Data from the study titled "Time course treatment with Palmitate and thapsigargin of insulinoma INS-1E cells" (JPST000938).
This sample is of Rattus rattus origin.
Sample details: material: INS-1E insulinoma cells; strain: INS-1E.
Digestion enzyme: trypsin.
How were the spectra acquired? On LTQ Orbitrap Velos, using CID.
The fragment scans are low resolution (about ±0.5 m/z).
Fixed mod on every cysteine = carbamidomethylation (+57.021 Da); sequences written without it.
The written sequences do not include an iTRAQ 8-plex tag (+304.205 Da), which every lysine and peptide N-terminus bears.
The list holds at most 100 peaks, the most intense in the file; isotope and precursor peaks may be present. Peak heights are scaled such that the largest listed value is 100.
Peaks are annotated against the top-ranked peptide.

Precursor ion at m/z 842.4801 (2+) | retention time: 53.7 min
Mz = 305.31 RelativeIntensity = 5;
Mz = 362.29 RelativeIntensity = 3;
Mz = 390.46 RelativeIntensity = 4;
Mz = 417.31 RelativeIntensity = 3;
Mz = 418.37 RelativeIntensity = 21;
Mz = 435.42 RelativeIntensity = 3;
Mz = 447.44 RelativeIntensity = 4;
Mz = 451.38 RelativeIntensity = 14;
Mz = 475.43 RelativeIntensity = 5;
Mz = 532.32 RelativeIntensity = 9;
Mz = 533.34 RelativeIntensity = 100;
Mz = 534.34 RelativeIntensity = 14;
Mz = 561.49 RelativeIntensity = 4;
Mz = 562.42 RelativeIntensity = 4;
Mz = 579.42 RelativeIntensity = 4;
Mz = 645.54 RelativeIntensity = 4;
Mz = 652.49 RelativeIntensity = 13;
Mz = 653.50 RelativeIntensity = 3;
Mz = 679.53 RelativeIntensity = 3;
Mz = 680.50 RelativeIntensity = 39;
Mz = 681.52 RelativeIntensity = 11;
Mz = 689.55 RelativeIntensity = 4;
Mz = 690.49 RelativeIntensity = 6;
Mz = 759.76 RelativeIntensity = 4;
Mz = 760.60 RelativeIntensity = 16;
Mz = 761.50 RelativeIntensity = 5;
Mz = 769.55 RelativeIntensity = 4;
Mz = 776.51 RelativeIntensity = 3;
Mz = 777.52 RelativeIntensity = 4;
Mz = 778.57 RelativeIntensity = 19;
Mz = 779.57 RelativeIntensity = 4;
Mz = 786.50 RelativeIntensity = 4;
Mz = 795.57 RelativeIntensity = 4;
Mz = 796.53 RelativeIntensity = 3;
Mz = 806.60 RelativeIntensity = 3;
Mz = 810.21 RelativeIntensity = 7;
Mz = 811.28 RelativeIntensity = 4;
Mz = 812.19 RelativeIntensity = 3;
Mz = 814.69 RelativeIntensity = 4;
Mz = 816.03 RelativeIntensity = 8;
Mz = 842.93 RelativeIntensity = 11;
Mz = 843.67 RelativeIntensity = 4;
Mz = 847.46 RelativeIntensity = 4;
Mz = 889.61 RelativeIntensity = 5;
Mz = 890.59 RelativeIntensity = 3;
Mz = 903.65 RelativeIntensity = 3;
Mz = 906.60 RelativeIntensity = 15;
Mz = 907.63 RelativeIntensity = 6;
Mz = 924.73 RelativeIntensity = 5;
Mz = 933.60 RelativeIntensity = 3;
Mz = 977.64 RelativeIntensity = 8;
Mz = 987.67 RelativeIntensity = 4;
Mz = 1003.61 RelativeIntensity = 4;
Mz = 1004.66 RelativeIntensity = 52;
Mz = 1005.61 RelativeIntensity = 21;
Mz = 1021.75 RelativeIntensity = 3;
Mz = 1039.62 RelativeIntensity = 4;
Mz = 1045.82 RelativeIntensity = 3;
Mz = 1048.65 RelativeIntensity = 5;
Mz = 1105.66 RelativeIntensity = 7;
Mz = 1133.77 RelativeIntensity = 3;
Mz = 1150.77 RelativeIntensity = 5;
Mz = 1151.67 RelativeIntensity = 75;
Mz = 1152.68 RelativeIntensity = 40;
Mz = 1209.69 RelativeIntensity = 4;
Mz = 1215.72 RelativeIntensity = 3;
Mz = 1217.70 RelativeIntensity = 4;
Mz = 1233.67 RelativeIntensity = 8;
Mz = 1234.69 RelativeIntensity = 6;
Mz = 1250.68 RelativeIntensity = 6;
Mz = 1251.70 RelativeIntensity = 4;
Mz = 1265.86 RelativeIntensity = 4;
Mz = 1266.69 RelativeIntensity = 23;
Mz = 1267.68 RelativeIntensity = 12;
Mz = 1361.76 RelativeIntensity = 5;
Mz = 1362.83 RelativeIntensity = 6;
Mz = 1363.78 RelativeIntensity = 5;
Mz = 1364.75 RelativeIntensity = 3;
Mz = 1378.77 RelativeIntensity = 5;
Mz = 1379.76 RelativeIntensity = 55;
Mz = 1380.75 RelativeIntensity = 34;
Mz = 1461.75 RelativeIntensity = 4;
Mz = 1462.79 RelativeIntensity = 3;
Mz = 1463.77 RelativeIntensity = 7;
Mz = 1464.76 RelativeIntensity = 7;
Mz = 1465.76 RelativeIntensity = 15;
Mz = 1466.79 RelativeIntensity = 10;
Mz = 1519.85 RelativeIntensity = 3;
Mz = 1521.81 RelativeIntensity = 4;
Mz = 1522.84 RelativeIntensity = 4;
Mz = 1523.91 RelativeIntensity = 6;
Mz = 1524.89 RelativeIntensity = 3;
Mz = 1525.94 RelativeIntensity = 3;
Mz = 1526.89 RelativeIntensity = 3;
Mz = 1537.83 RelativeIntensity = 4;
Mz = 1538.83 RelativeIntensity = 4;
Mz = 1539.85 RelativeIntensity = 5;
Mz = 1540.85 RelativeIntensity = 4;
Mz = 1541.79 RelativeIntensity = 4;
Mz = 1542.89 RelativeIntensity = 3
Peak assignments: 390.46 = a1, 418.37 = b1, 451.38 = y1, 533.34 = b2, 534.34 = b2 isotope, 561.49 = y2-H2O, 562.42 = y2-NH3, 579.42 = y2, 652.49 = a3, 680.50 = b3, 681.52 = b3 isotope, 689.55 = y3-H2O, 690.49 = y3-NH3, 777.52 = b4, 778.57 = y4, 779.57 = y4 isotope, 889.61 = y5-H2O, 906.60 = b5, 977.64 = b6, 987.67 = y6-NH3, 1004.66 = y6, 1005.61 = y6 isotope, 1105.66 = b7, 1133.77 = y7-H2O, 1151.67 = y7, 1152.68 = y7 isotope, 1215.72 = b8-H2O, 1233.67 = b8, 1234.69 = b8 isotope, 1266.69 = y8, 1267.68 = y8 isotope
Proposed peptide: LDFPEAQQK
Match probability: 99%
Mods: only the fixed ones
Chemical formula: C62[13C]14H122N18[15N]2O22
Matched intensity: 57%
Backbone bonds with an ion: 8 of 8
Order taken from the database: none